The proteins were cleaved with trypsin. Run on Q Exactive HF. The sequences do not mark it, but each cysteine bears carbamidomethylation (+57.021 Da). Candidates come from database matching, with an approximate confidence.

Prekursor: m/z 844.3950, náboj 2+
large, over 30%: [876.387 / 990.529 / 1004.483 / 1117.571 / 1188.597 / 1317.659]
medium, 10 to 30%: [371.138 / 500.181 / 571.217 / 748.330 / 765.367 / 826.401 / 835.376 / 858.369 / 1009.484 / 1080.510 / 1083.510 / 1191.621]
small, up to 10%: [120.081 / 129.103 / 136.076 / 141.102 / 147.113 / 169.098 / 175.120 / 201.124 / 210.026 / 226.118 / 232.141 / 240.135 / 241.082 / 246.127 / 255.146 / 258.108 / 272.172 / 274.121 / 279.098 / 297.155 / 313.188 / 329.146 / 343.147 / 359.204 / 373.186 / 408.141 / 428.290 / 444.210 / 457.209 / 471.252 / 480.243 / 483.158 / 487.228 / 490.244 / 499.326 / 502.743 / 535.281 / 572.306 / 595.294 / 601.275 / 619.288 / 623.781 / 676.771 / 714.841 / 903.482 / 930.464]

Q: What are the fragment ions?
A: y1 +R at 175.12 | y2 +P at 272.17 | y3 +S at 359.20 | y4 +M at 490.24 | y5 +E at 619.29 | y6 +E at 748.33 | y7 +Q at 876.39 | y8 +K at 1004.48 | y8++ at 502.74 | y9 +L at 1117.57 | y10 +A at 1188.60 | y11 +E at 1317.66 | b3 +(-17.03)-QMQ at 371.14 | b4 +E at 500.18 | b5 +A at 571.22 | y2-NH3 at 255.15 | y5-H2O at 601.28 | y7-H2O at 858.37 | y12-NH3++ at 714.84 | b4-NH3 at 483.16 | a3 at 343.15 | int(QE) at 258.11 | int(QEA) at 329.15

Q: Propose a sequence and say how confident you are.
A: (-17.03)-QMQEALKQEEMSPR
Confidence: 99%

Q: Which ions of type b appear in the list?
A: b3, b4 and b5.

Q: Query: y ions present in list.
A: y1, y2, y3, y4, y5, y6, y7, y8, y9, y10 and y11.

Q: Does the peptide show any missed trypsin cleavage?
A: The number of missed sites is 1: after K7.

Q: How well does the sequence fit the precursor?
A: We calculate m/z 844.3925, so the error is +2.9 ppm.